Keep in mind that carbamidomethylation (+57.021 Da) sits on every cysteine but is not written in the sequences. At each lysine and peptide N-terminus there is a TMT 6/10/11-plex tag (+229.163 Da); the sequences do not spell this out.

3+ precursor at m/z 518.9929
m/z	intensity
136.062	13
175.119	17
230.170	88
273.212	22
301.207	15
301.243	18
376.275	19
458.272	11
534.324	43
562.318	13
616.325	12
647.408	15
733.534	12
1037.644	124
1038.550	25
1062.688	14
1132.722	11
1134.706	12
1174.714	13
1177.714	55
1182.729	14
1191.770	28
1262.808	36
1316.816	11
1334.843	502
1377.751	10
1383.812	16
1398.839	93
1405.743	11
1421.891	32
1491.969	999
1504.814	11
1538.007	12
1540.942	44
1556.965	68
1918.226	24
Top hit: AGGFLM(+15.99)KK (confidence 0.80); else AFNM(+15.99)LKK (confidence 0.10)
Ion assignments (first sequence):
136.062	13	?
175.119	17	?
230.170	88	cleaved tag
273.212	22	a1
301.207	15	b1
301.243	18	?
376.275	19	y1
458.272	11	?
534.324	43	a4
562.318	13	b4
616.325	12	?
647.408	15	?
733.534	12	y2
1037.644	124	?
1038.550	25	?
1062.688	14	?
1132.722	11	?
1134.706	12	?
1174.714	13	?
1177.714	55	?
1182.729	14	?
1191.770	28	?
1262.808	36	?
1316.816	11	?
1334.843	502	?
1377.751	10	?
1383.812	16	?
1398.839	93	?
1405.743	11	?
1421.891	32	?
1491.969	999	?
1504.814	11	?
1538.007	12	?
1540.942	44	?
1556.965	68	?
1918.226	24	?

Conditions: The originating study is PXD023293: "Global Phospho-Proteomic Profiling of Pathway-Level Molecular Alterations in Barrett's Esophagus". The sample is from Homo sapiens. Digestion: trypsin. The experiment used Q Exactive HF-X as its mass spectrometer. These are deconvoluted peaks, so an ion of higher charge, the precursor included, can appear at its 1+ m/z.